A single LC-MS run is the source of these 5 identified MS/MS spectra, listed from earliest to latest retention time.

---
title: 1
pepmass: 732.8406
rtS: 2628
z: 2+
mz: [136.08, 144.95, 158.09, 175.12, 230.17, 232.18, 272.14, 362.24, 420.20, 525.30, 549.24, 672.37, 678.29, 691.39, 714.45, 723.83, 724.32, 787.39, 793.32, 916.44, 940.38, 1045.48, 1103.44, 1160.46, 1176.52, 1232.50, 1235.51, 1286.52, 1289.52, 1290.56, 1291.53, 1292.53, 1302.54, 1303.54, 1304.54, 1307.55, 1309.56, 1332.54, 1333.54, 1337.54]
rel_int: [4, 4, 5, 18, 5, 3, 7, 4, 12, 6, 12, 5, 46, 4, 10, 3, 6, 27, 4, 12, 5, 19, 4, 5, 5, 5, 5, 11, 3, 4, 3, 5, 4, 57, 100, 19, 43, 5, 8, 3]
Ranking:
1. (+304.21)-GYFDEEMNR [0.99]
Backbone bonds with an ion: 8 of 8
Ion assignments:
* 136.08 = Y immonium
* 158.09 = y1-NH3
* 175.12 = y1
* 272.14 = y2-NH3
* 362.24 = b1
* 420.20 = y3
* 525.30 = b2
* 549.24 = y4
* 672.37 = b3
* 678.29 = y5
* 723.83 = parent-H2O 2+
* 724.32 = parent-NH3 2+
* 787.39 = b4
* 793.32 = y6
* 916.44 = b5
* 940.38 = y7
* 1045.48 = b6
* 1103.44 = y8
* 1176.52 = b7
* 1290.56 = b8

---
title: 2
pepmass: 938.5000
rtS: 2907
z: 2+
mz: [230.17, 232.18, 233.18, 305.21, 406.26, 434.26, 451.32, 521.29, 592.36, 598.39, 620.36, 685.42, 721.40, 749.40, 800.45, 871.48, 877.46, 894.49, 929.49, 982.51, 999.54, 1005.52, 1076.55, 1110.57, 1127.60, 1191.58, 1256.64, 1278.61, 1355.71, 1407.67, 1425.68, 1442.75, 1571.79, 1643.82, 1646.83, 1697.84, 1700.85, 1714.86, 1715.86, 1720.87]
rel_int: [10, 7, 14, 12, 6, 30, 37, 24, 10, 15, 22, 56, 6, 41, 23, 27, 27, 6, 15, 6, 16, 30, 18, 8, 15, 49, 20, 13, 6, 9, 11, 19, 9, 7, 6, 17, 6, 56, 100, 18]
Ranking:
1. (+304.21)-ESVEQQADSFK(+304.21) [0.99]
Backbone bonds with an ion: 10 of 10
Ion assignments:
* 305.21 = cleaved tag
* 406.26 = a1
* 434.26 = b1
* 451.32 = y1
* 521.29 = b2
* 592.36 = a3
* 598.39 = y2
* 620.36 = b3
* 685.42 = y3
* 721.40 = a4
* 749.40 = b4
* 800.45 = y4
* 871.48 = y5
* 877.46 = b5
* 929.49 = parent-H2O 2+
* 982.51 = y6-NH3
* 999.54 = y6
* 1005.52 = b6
* 1076.55 = b7
* 1110.57 = y7-NH3
* 1127.60 = y7
* 1191.58 = b8
* 1256.64 = y8
* 1278.61 = b9
* 1355.71 = y9
* 1407.67 = b10-H2O
* 1425.68 = b10
* 1442.75 = y10

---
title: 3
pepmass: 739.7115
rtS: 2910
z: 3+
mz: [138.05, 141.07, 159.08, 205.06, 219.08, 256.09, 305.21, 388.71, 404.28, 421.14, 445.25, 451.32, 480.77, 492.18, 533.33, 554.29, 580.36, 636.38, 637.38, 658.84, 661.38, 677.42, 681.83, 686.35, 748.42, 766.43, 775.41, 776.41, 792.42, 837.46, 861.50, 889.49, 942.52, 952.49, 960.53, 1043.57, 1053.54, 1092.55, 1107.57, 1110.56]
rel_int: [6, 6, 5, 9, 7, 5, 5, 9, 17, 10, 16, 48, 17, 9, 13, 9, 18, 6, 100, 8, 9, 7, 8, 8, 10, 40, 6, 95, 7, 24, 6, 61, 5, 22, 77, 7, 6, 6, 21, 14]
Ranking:
1. (+304.21)-VEQDLAM(+15.99)GTDAEGEK(+304.21) [0.99]
Backbone bonds with an ion: 14 of 14
Ion assignments:
* 141.07 = int. GT-H2O
* 159.08 = int. GT
* 205.06 = int. M(+15.99)G
* 219.08 = int. AM(+15.99)
* 305.21 = cleaved tag
* 404.28 = b1
* 421.14 = int. M(+15.99)GTD
* 451.32 = y1
* 533.33 = b2
* 580.36 = y2
* 637.38 = y3
* 661.38 = b3
* 748.42 = y4-H2O
* 766.43 = y4
* 776.41 = b4
* 837.46 = y5
* 861.50 = a5
* 889.49 = b5
* 942.52 = b6-H2O
* 952.49 = y6
* 960.53 = b6
* 1043.57 = b7-CH4SO
* 1053.54 = y7
* 1092.55 = y8-H2O
* 1107.57 = b7
* 1110.56 = y8

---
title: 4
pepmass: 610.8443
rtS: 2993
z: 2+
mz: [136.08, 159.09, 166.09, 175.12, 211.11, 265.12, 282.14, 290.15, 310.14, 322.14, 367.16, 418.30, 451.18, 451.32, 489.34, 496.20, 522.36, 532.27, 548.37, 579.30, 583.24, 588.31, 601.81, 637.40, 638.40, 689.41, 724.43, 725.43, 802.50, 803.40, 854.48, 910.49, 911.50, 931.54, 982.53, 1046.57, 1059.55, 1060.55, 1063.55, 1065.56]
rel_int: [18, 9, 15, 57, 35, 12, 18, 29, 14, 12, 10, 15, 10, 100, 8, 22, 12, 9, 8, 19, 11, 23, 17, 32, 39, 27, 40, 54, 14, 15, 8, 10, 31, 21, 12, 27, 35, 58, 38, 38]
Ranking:
1. (+304.21)-LAAELEDR [0.99]
Backbone bonds with an ion: 6 of 7
Ion assignments:
* 175.12 = y1
* 290.15 = y2
* 418.30 = b1
* 489.34 = b2
* 532.27 = y4
* 689.41 = b4
* 802.50 = b5
* 931.54 = b6
* 1046.57 = b7

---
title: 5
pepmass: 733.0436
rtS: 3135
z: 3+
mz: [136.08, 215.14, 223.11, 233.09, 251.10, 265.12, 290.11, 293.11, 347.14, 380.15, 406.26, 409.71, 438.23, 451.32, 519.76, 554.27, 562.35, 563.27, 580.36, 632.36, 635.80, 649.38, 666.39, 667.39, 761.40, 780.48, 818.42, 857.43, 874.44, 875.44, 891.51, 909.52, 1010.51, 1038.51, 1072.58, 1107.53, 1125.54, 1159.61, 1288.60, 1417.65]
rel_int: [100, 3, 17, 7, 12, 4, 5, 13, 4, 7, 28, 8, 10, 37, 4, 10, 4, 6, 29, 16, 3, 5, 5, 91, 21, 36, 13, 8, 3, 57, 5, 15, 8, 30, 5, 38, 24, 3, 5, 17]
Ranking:
1. (+304.21)-TPEEGGYSYEISEK(+304.21) [0.99]
Backbone bonds with an ion: 12 of 13
Ion assignments:
* 136.08 = Y immonium
* 223.11 = int. YS-CO
* 233.09 = int. YS-H2O
* 251.10 = int. YS
* 265.12 = int. YE-CO
* 293.11 = int. YE
* 380.15 = int. SYE
* 406.26 = b1
* 451.32 = y1
* 562.35 = y2-H2O
* 580.36 = y2
* 632.36 = b3
* 649.38 = y3-H2O
* 667.39 = y3
* 761.40 = b4
* 780.48 = y4
* 818.42 = b5
* 857.43 = b6-H2O
* 875.44 = b6
* 891.51 = y5-H2O
* 909.52 = y5
* 1010.51 = a7
* 1038.51 = b7
* 1072.58 = y6
* 1107.53 = b8-H2O
* 1125.54 = b8
* 1159.61 = y7
* 1288.60 = b9
* 1417.65 = b10

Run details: The sample derives from Mus musculus. Proximity biotinylation with an Arl13b-TurboID knock-in mouse was used to map the proteome of primary cilia in brain and compare it with kidney cilia. Streptavidin-enriched biotinylated proteins from TurboID and control tissues were quantified by multiplexed TMTpro proteomics after high-pH fractionation. Experimental condition: extract: streptavidin-enriched biotinylated proteins; fraction: fraction 2. The digesting enzyme was trypsin. Precursors were fragmented using HCD.